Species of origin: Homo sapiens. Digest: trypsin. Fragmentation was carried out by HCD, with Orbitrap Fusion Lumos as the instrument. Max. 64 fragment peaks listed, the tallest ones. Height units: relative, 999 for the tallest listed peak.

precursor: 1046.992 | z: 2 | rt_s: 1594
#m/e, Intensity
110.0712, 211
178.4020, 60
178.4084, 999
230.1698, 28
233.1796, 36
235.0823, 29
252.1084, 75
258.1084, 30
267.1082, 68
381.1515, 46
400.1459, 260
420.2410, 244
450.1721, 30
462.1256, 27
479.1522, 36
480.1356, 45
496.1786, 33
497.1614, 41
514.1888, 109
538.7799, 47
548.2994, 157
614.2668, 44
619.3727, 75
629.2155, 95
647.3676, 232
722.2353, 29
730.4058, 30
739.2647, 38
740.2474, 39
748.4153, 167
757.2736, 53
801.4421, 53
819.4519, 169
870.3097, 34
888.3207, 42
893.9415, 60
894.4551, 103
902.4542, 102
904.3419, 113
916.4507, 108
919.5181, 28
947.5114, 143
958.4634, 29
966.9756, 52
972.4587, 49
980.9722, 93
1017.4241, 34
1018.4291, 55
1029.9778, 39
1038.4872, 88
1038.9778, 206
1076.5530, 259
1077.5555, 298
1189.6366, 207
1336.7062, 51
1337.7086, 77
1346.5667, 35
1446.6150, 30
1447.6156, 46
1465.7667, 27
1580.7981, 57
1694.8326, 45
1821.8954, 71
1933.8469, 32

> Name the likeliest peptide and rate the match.
1) [TMTpro]-DQVTAQEIFQDNHED [99%]

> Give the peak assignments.
imm H 110.0712
int NH 252.1084
int QE 258.1084
int HE 267.1082
int NHE 381.1515
y3+ 400.1459
b1+ 420.2410
y4-H2O+ 496.1786
y4-NH3+ 497.1614
y4+ 514.1888
b2+ 548.2994
a3+ 619.3727
y5+ 629.2155
b3+ 647.3676
b4-H2O+ 730.4058
y6-H2O+ 739.2647
y6-NH3+ 740.2474
b4+ 748.4153
y6+ 757.2736
b5-H2O+ 801.4421
b5+ 819.4519
y7+ 904.3419
a6+ 919.5181
b6+ 947.5114
y8+ 1017.4241
b7+ 1076.5530
b7+ isotope 1077.5555
b8+ 1189.6366
b9+ 1336.7062
b9+ isotope 1337.7086
y12+ 1446.6150
y12+ isotope 1447.6156

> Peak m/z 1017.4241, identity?
m/z 1017.4241: y8+, the last 8 residues (IFQDNHED), charge 1+.

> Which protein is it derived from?
X-ray repair cross-complementing protein 5 (XRCC5, P13010), residues 546 to 560.

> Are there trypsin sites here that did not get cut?
No, none.

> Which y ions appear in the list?
y3, y4, y5, y6, y7, y8 and y12.